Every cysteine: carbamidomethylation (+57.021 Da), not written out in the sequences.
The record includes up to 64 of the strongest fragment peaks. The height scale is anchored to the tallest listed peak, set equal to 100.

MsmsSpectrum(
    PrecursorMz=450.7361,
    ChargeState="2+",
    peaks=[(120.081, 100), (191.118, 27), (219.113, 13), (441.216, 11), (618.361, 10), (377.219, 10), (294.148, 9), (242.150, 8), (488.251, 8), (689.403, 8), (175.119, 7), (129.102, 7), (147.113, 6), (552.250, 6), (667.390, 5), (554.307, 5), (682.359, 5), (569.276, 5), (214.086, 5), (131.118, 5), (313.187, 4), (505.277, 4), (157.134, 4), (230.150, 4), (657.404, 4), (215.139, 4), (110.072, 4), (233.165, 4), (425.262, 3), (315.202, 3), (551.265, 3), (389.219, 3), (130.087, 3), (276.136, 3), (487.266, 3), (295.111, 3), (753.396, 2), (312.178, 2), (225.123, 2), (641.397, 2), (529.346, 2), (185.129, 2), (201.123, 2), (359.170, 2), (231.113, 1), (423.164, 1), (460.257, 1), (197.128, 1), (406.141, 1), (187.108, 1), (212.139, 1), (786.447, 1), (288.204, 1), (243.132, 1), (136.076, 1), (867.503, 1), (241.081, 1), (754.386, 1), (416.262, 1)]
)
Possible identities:
  FAIQFM[Oxidation]K (prob. 99%)
Theoretical neutral mass: 899.4575 Da
Precursor error: +0.2 ppm
Matched intensity: 73%
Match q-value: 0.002
Protein match: Endoplasmic reticulum resident protein 29 (LOC118275131, A0A2H1WVK2)
Position in protein: 154-160
Taxon: Spodoptera frugiperda
Neutral mass: 899.458 Da
Assigned peaks: 147.113 (y1), 294.148 (y2), 441.216 (y3), 569.276 (y4), 682.359 (y5), 753.396 (y6), 219.113 (b2), 460.257 (b4), 129.102 (y1-H2O), 130.087 (y1-NH3), 230.150 (y2-CH4SO), 276.136 (y2-H2O), 377.219 (y3-CH4SO), 505.277 (y4-CH4SO), 551.265 (y4-H2O), 552.250 (y4-NH3), 618.361 (y5-CH4SO), 191.118 (a2), 157.134 (internal AI-CO), 185.129 (internal AI), 242.150 (internal IQ), 295.111 (internal FM[Oxidation]), 313.187 (internal AIQ), 389.219 (internal IQF), 120.081 (imm(F))

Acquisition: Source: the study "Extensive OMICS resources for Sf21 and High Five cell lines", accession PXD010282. The study's record names Spodoptera frugiperda and Trichoplusia ni. Proteins were proteolysed with trypsin. Multiply charged fragments may be listed at their singly charged m/z, since the data were charge-deconvoluted.